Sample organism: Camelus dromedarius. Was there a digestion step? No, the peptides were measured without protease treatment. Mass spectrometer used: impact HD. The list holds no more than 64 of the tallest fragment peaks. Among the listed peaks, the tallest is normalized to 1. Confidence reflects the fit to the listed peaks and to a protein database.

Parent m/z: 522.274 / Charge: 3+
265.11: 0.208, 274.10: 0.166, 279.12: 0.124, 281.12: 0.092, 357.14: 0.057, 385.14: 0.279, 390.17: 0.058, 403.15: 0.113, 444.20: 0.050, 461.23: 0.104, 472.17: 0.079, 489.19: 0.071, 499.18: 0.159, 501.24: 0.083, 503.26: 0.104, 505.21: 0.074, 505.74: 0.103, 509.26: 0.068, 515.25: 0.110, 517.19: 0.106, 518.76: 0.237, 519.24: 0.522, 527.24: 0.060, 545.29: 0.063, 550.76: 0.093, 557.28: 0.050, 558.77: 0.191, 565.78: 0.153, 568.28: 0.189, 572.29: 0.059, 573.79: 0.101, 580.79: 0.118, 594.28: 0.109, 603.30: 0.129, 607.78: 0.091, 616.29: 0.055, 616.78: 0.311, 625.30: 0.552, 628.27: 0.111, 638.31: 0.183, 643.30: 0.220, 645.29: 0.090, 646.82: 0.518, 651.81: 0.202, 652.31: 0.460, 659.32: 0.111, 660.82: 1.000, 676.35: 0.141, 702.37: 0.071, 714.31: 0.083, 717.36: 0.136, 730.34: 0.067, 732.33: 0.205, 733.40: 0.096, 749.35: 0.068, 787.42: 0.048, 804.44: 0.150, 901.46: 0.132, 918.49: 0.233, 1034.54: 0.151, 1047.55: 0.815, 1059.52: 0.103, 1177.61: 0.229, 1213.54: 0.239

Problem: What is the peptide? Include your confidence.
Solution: DGTENKSKFGANAIL (secure, 99%)

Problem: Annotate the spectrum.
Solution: 274.10 is b3+; 403.15 is b4+; 517.19 is b5+; 645.29 is b6+; 732.33 is b7+; 568.28 is b11++; 625.30 is b12++; 660.82 is b13++; 717.36 is b14++; 385.14 is b4-H2O+; 499.18 is b5-H2O+; 628.27 is b6-NH3+; 714.31 is b7-H2O+; 616.29 is b12-H2O++; 616.78 is b12-NH3++; 651.81 is b13-H2O++; 652.31 is b13-NH3++; 489.19 is a5+; 390.17 is FGAN internal

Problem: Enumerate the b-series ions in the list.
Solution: b3, b4, b5, b6, b7, b11, b12, b13 and b14.

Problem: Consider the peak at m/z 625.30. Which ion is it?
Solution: Ion b12++ is the peak at m/z 625.30: the first 12 residues (DGTENKSKFGAN), charge 2+.